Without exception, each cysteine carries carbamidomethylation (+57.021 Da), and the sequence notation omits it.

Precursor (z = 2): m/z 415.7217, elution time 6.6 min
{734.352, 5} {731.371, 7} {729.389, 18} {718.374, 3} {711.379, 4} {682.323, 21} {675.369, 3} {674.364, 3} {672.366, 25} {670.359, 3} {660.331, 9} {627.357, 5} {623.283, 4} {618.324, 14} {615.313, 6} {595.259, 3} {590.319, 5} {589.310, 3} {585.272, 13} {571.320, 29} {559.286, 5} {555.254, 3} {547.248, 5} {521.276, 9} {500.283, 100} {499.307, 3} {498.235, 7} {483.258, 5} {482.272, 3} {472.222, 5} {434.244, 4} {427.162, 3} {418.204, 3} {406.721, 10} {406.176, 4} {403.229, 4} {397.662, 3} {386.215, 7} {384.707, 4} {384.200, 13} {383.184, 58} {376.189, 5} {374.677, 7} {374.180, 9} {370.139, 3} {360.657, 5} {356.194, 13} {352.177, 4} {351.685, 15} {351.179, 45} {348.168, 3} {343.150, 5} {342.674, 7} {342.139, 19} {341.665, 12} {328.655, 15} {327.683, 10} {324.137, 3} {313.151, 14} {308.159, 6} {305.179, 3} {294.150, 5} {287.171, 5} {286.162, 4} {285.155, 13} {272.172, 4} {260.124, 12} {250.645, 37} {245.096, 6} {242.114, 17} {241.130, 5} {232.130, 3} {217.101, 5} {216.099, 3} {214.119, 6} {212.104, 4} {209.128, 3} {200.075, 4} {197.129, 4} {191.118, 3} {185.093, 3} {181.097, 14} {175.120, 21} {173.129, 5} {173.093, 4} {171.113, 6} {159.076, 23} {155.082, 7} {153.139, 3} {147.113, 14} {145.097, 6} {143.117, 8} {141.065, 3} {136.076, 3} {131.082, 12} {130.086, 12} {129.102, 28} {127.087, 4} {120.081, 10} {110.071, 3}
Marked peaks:
mz,ion
175.12,y1 +R
403.23,y3 +LD
500.28,y4 +P
250.65,y4^2+
571.32,y5 +A
286.16,y5^2+
672.37,y6 +T
729.39,y7 +G
159.08,b2 +TG
260.12,b3 +T
482.27,y4-H2O
483.26,y4-NH3
327.68,y6-H2O^2+
711.38,y7-H2O
356.19,y7-H2O^2+
141.07,b2-H2O
242.11,b3-H2O
313.15,b4-H2O
131.08,a2
232.13,a3
Suggested sequence: TGTAPLDR
Assignment confidence: 0.99
Runners-up: none
Theoretical neutral mass: 829.4294 Da | Error: -0.6 ppm | Share of listed intensity explained: 37% | Backbone bonds with an ion: 6 of 7

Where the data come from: Derived from Scophthalmus maximus. Cleaved with trypsin. Mass spectrometer: Q Exactive HF. Fragmentation method: HCD.